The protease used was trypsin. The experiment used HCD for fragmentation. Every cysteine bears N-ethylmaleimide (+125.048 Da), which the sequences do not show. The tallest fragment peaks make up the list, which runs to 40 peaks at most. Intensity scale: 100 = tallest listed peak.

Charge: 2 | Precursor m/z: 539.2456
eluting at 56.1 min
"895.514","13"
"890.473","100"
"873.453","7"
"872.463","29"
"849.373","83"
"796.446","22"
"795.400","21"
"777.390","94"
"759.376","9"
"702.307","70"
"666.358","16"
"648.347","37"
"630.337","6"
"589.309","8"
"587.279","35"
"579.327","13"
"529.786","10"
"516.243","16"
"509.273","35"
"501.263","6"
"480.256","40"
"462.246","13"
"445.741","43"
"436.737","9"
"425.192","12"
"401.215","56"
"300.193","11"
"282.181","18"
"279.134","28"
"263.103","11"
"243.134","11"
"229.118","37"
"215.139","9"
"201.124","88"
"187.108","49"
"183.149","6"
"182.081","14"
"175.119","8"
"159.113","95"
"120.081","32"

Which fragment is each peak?
120.08: Imm-F, 175.12: y1, 201.12: a2, 229.12: b2, 401.22: y3, 425.19: y7^2, 516.24: y4, 587.28: y5, 702.31: y6, 849.37: y7

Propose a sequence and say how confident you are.
1) DLFDADPER	very high

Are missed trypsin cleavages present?
Missed sites: 0.